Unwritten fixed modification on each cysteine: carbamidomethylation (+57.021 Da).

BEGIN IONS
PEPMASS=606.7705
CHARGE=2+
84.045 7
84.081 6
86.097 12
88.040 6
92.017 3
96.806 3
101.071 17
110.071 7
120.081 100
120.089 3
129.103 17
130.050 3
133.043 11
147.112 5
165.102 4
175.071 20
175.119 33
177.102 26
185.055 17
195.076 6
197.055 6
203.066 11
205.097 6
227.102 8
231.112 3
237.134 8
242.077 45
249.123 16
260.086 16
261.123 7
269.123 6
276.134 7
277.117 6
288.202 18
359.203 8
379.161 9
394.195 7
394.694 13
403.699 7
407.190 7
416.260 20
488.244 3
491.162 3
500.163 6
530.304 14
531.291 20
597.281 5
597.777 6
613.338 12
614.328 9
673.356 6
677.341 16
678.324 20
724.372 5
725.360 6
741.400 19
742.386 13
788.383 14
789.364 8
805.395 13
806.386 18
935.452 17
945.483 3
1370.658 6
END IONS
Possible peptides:
* DSGFQM(+15.99)N(+0.98)QLR | 95%
Chemical formula: C49H77N15O19S; Theoretical neutral mass: 1211.5241 Da; Intensity explained: 58%; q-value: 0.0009; Source protein: Serotransferrin (TF, P02787); Protein positions: 123-132; Order taken from the database: D1-S2
What each peak is:
y1 175.119
y2 288.202
y3 416.260
y4 531.291
y5 678.324
y6 806.386
y6++ 403.699
b2 203.066
b3 260.086
y5-CH4SO 614.328
y6-CH4SO 742.386
y6-NH3 789.364
b2-H2O 185.055
b3-H2O 242.077
a1 88.040
a2 175.071
int. GF-CO 177.102
int. GF 205.097
int. FQ 276.134
immonium Q-NH3 84.045
immonium L/I 86.097
immonium Q 101.071
immonium F 120.081

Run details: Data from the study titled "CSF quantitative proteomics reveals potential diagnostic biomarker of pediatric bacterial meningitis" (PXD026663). Species of origin: Homo sapiens. Recorded for this sample: material: cerebrospinal fluid. The digestion used trypsin. The measurements were made on Q Exactive. Note that fragments of known charge are reported as if singly charged.